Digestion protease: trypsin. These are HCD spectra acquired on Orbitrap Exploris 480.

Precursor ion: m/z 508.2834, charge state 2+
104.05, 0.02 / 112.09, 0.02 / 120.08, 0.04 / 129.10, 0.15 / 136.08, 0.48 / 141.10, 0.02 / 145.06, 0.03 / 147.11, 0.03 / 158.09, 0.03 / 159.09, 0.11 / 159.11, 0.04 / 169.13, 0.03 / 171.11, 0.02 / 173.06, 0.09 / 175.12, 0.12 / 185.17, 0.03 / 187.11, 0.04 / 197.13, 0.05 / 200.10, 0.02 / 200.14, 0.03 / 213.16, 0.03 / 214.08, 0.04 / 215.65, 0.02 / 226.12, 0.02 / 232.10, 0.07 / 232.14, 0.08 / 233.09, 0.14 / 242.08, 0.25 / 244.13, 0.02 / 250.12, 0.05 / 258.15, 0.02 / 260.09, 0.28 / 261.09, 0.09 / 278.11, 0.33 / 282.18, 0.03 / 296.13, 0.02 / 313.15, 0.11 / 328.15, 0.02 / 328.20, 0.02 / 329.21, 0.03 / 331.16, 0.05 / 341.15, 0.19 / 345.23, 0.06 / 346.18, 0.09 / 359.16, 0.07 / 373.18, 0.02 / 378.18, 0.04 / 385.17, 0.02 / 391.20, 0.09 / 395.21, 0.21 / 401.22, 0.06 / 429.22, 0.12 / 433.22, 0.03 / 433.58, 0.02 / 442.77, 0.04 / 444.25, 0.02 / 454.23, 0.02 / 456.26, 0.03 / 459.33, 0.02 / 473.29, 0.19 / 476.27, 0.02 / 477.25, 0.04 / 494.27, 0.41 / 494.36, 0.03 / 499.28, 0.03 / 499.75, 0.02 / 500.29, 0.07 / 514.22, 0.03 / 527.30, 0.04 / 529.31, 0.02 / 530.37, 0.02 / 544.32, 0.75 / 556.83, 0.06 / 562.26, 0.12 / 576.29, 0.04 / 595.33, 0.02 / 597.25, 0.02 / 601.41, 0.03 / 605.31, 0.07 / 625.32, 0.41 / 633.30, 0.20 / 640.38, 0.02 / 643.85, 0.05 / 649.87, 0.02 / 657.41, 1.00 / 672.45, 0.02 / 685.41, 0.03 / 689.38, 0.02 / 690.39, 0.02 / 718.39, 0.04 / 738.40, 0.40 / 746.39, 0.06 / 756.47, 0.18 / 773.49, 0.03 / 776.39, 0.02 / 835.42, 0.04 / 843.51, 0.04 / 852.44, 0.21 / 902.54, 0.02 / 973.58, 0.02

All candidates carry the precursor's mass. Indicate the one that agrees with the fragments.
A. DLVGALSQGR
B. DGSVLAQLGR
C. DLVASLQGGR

B.

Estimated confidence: 99%
Labelled peaks:
657.41  y6
544.32  y5
260.09  b3
242.08  b3-H2O
341.15  b4-H2O
473.29  y4
756.47  y7
175.12  y1
173.06  b2
232.14  y2
359.16  b4
232.10  a3
345.23  y3
331.16  a4
843.51  y8
527.30  y5-NH3
329.21  y6(2+)
456.26  y4-NH3
145.06  a2
499.28  prec-H2O(2+)
158.09  y1-NH3
640.38  y6-NH3
454.23  b5-H2O
328.20  y3-NH3
112.09  immonium R-NH3
226.12  int(GSV-H2O)
244.13  int(GSV)
Looks chimeric with: RFEEALPTDAETAAAALKK, 4+, precursor 508.78. Ions: y1 147.11, b3 433.22, y4 459.33, y5 530.37, b4 562.26, y6 601.41, b5 633.30, y7 672.45, b6 746.39, y8 773.49, y9 902.54